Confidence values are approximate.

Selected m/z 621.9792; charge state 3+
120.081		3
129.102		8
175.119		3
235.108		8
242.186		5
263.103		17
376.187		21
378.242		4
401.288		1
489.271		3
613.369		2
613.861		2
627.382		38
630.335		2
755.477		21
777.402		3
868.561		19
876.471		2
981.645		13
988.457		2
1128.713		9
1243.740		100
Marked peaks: y7 (988.457); b6 (630.335); b7 +F (777.402); b8 +V (876.471); y1-H2O (129.102); imm. F (120.081)
Match: RPASAFFVFM[Oxidation]EDFRK
ID confidence: 60%
Could also be: none of these - 40%
Neutral mass: 1862.916 Da

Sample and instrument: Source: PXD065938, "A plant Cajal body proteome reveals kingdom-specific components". Derived from Nicotiana benthamiana. The peptides result from digestion with trypsin. Processing: isotope clusters collapsed and converted to charge 1; other peaks left as measured.